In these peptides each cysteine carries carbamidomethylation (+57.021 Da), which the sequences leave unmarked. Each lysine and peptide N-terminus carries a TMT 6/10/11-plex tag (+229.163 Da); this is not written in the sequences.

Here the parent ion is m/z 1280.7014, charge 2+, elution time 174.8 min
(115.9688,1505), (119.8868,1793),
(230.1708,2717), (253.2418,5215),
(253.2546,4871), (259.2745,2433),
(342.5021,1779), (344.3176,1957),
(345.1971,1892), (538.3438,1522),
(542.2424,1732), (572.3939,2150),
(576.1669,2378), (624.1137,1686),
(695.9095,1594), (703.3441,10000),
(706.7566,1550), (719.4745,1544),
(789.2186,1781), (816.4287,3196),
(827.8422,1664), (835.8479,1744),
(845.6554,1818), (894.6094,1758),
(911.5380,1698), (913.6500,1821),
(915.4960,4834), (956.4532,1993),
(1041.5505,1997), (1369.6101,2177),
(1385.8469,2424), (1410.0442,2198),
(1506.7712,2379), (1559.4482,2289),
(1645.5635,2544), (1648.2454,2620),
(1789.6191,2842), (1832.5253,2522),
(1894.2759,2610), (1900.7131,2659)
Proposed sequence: DAATDLVIQNPLTDDIIM[Oxidation]K (tentative)
Ions assigned:
- 345.1971: b1
- 703.3441: b5
- 816.4287: b6
- 915.4960: b7
- 572.3939: y3-CH4SO
- 230.1708: whole tag

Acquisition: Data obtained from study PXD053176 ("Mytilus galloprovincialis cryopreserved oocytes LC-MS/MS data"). The origin of the sample is Mytilus galloprovincialis. Conditions of this sample: material: oocytes; multiplexed conditions: seawater control, DMSO 1.5 M, ethylene glycol 1.5 M, each cryoprotectant with flash freezing or monitored slow freezing; fraction: 4. Protease: trypsin. The mass spectrometer used for acquisition was LTQ Orbitrap Elite.